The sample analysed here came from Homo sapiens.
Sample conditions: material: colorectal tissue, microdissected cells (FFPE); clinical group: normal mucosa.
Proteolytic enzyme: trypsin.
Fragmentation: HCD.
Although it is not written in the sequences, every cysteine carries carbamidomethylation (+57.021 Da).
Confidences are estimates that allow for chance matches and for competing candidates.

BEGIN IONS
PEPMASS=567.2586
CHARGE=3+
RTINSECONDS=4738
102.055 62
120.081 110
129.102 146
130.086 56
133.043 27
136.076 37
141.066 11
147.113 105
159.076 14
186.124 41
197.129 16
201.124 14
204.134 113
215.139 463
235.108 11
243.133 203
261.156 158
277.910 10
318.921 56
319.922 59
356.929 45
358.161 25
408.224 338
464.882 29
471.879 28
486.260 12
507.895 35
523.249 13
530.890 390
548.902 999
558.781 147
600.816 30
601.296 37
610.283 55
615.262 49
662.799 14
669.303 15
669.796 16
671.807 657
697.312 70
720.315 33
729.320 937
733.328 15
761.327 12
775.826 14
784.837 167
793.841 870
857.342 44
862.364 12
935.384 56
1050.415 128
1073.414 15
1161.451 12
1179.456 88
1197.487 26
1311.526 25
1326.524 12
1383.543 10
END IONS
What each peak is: E immonium 102.06, F immonium 120.08, y1-H2O 129.10, y1-NH3 130.09, C(cam) immonium 133.04, y1 147.11, y2-H2O 186.12, y2 204.13, a2 215.14, b2 243.13, y3 261.16, b3 358.16, y4 408.22, y5 523.25, y6 610.28, y11++ 615.26, y12-H2O++ 662.80, y12++ 671.81, y7 697.31, b12++ 720.32, y13++ 729.32, y14-H2O++ 784.84, y14++ 793.84, y8 857.34, y10 1073.41
Putative IDs:
#1 IEDLRSECSSDFGGK | 99%
Modifications: only the fixed ones; Elemental formula: C69H110N20O28S; Precursor error: +1.2 ppm; Bond coverage: 13 of 14; Protein match: GTPase-activating protein and VPS9 domain-containing protein 1 (GAPVD1, Q14C86); Location: 782-796; Taxon: Homo sapiens; Precursor neutral mass: 1698.754 Da; Residues the ladder does not order: S6-E7